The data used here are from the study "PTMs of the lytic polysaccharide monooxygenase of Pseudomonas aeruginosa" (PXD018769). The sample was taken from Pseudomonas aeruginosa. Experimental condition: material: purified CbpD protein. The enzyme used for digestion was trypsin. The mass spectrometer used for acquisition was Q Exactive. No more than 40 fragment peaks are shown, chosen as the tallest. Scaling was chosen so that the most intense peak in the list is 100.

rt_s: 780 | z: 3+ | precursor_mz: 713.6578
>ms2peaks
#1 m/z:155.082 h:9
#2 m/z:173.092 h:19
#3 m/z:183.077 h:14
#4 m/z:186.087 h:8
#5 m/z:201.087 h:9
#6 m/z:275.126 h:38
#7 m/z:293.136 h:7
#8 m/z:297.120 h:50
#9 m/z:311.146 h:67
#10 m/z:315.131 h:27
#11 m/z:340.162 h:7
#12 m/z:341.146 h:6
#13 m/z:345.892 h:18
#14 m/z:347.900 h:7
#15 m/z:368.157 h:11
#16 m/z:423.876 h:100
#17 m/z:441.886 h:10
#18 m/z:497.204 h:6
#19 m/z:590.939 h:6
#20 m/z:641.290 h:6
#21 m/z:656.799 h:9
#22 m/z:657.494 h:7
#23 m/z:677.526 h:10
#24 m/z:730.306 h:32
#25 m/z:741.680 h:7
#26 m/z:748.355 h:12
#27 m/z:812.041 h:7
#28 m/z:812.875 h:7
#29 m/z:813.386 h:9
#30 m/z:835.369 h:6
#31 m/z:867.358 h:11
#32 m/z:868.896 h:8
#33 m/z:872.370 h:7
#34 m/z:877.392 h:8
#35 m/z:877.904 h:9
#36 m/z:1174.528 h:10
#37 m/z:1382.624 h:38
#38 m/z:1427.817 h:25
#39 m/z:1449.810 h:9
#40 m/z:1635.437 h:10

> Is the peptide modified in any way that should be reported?
The answer is no.

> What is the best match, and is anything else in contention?
#1 EANAEEIAHGHIHGEGGHHH, 0.99

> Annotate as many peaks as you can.
297.120  b3-H2O+
1382.624  y13+
275.126  y2-H2O+
730.306  y7+
315.131  b3+
173.092  a2+
183.077  b2-H2O+
748.355  y14++
867.358  y8+
368.157  b4-H2O+
1174.528  y11+
201.087  b2+
877.392  y16++
293.136  y2+
812.875  y15++
497.204  b5-H2O+

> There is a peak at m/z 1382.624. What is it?
The ion y13+ gives the peak at m/z 1382.624; it corresponds to the last 13 residues (AHGHIHGEGGHHH), charge 1+.

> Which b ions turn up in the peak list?
b2 and b3.